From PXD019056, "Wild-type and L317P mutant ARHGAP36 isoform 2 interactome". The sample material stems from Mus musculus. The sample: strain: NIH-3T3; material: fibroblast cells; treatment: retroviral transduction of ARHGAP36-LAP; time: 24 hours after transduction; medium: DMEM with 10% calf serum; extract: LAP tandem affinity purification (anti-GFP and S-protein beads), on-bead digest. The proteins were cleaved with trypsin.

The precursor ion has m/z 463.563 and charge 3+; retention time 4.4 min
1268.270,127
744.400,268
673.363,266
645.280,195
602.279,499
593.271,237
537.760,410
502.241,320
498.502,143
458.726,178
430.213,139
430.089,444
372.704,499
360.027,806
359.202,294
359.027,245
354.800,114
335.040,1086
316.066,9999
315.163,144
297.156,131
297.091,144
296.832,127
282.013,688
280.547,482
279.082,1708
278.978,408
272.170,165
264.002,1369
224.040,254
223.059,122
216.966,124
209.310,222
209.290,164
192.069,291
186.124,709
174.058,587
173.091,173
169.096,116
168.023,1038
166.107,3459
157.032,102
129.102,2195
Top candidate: GKEASGDAGEKSPR
Chance of being right: 90%
Modifications: none; Elemental formula: C55H93N19O23; Theoretical neutral mass: 1387.6692 Da; Intensity explained: 15%; Bond coverage: 9 of 13
Annotation:
1268.270,127 unassigned
744.400,268 y7+
673.363,266 y6+
645.280,195 b7+
602.279,499 y12++
593.271,237 y12-H2O++
537.760,410 y11++
502.241,320 y10++
498.502,143 unassigned
458.726,178 y9++
430.213,139 y8++
430.089,444 unassigned
372.704,499 y7++
360.027,806 unassigned
359.202,294 y3+
359.027,245 unassigned
354.800,114 unassigned
335.040,1086 unassigned
316.066,9999 unassigned
315.163,144 b3+
297.156,131 b3-H2O+
297.091,144 unassigned
296.832,127 unassigned
282.013,688 unassigned
280.547,482 unassigned
279.082,1708 unassigned
278.978,408 unassigned
272.170,165 y2+
264.002,1369 unassigned
224.040,254 unassigned
223.059,122 unassigned
216.966,124 unassigned
209.310,222 unassigned
209.290,164 unassigned
192.069,291 unassigned
186.124,709 b2+
174.058,587 unassigned
173.091,173 unassigned
169.096,116 b2-NH3+
168.023,1038 unassigned
166.107,3459 unassigned
157.032,102 unassigned
129.102,2195 unassigned